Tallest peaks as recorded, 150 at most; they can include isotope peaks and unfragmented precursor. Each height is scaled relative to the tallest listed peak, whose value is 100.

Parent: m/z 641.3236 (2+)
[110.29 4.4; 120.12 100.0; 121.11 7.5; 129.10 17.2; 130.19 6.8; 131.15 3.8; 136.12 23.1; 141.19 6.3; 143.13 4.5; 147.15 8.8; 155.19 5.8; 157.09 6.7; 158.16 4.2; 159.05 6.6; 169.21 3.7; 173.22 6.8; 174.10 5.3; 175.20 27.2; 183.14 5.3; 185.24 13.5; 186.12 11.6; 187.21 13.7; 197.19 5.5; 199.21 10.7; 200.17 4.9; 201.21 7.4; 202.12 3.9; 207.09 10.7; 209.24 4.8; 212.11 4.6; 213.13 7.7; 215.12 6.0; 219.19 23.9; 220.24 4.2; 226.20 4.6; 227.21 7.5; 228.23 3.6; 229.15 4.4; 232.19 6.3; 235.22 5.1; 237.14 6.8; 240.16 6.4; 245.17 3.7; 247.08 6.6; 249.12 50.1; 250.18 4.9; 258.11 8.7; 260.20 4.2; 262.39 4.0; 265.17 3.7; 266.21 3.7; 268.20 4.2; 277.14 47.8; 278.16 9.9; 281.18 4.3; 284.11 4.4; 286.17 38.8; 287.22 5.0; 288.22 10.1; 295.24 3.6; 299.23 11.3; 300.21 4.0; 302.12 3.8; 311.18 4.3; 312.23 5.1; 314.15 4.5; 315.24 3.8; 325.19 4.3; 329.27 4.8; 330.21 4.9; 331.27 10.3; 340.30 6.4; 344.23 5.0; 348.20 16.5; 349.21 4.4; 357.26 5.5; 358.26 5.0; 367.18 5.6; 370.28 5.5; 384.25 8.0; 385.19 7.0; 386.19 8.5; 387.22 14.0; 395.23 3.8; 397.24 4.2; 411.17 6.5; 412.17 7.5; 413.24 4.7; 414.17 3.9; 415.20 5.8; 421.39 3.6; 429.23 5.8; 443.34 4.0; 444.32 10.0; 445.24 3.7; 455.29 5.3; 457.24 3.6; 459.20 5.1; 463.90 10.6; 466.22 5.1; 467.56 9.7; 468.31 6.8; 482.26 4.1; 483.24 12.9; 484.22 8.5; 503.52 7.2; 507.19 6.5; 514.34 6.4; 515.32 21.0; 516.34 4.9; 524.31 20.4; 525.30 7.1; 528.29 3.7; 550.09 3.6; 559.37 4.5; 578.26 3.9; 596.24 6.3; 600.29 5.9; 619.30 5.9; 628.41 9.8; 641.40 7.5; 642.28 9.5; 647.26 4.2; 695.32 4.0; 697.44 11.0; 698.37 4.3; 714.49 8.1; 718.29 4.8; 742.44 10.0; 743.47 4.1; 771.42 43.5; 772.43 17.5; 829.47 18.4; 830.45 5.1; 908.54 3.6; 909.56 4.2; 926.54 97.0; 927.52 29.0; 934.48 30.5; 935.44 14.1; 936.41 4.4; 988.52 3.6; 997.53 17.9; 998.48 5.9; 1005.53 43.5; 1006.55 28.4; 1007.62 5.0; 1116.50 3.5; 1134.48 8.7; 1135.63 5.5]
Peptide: FEAYGW[Trp->Kynurenin]HVIR, very likely
Modified residues: oxidation to kynurenine on W6; Molecular formula: C61H84N16O15; Theoretical neutral mass: 1280.6302 Da; Mass error: +1.9 ppm; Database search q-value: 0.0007; Source protein: Transketolase 1 (tktA, P27302); Location: 205-214; Organism: Escherichia coli; Measured neutral mass: 1280.633 Da; Order not fixed by the main ion series: none
Ions assigned: 136.12 = imm Y; 157.09 = y1-H2O; 175.20 = y1; 249.12 = a2; 277.14 = b2; 288.22 = y2; 330.21 = b3-H2O; 348.20 = b3; 370.28 = y3-NH3; 386.19 = y6(2+); 387.22 = y3; 483.24 = a4; 524.31 = y4; 525.30 = y4 13C; 714.49 = y5; 771.42 = y6; 772.43 = y6 13C; 934.48 = y7; 935.44 = y7 13C; 988.52 = y8-NH3; 1005.53 = y8; 1006.55 = y8 13C; 1134.48 = y9; 1135.63 = y9 13C

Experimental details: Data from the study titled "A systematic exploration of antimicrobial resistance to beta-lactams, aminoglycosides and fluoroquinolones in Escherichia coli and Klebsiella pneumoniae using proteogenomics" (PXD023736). The sample material stems from Escherichia coli. enzyme=trypsin. Acquisition details: instrument Orbitrap Fusion Lumos, fragmentation HCD. MS2 resolution: low (0.5 m/z tolerance).